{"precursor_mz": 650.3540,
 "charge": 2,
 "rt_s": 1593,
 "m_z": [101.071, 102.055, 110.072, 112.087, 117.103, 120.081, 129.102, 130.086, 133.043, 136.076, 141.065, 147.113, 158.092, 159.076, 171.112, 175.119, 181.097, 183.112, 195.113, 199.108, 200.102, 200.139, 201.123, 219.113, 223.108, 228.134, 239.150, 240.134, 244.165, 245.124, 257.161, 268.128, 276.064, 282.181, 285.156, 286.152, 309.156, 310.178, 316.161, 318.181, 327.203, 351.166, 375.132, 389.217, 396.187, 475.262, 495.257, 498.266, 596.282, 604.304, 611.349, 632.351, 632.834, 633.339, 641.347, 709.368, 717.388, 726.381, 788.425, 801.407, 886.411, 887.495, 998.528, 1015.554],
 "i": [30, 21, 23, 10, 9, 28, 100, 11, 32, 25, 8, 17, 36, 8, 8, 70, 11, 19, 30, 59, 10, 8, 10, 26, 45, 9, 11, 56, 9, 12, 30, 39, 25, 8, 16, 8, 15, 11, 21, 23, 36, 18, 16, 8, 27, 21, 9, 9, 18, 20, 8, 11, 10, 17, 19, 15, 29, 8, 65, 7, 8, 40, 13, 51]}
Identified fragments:
y1 +R: 175.119
y4 +TAQ: 475.262
y5 +E: 604.304
y6 +L: 717.388
y7 +A: 788.425
y8 +V: 887.495
y9 +Q: 1015.554
b2 +(cam)-QV: 285.156
y2-NH3: 286.152
y9-NH3: 998.528
b2-NH3: 268.128
b3-NH3: 396.187
b4-NH3: 495.257
a1: 158.092
a2: 257.161
parent-H2O++: 641.347
int(VQV): 327.203
imm. Q: 101.071
imm. E: 102.055
imm. R-NH3: 112.087
Hits:
1. (cam)-QVQVALETAQR (0.30)
Precursor neutral mass: 1298.693 Da

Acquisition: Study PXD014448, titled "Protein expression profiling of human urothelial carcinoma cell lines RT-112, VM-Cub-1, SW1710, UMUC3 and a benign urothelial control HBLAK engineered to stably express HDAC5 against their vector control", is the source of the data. Species of origin: Homo sapiens. Experimental condition: strain: HBLAK; material: cultured cells; genotype: empty vector control; health: benign urothelial; medium: CnT-Prime epithelial culture medium. Digestion of the proteins employed trypsin. The mass spectrometer used was Q Exactive, with HCD as the fragmentation method.